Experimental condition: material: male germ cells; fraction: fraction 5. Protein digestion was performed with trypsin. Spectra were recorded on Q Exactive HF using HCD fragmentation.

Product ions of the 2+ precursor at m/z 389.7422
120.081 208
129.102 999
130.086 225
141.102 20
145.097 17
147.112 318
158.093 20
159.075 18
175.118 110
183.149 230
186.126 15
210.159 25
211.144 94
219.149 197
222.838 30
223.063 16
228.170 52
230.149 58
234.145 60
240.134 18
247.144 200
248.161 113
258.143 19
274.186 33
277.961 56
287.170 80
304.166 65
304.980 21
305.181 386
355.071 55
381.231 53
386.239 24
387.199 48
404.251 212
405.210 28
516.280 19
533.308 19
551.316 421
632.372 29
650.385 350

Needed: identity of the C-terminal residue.
Lysine, K.

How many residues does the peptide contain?
Number of residues: 7.

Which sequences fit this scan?
KVFVGTK (prob. 99%)

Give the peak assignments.
147.112 y1 | 248.161 y2 | 305.181 y3 | 404.251 y4 | 551.316 y5 | 650.385 y6 | 228.170 b2 | 632.372 b6 | 129.102 y1-H2O | 130.086 y1-NH3 | 230.149 y2-H2O | 287.170 y3-H2O | 386.239 y4-H2O | 533.308 y5-H2O | 210.159 b2-H2O | 211.144 b2-NH3 | 381.231 precursor-NH3 2+ | 159.075 int(GT) | 219.149 int(VF-CO) | 240.134 int(VGT-H2O) | 247.144 int(VF) | 258.143 int(VGT) | 304.166 int(FVG) | 405.210 int(FVGT) | 120.081 imm. F

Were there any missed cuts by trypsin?
n = 1; after K1.

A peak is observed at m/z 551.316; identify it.
The peak at m/z 551.316 is assigned to y5, which represents the last 5 residues (FVGTK), charge 1+.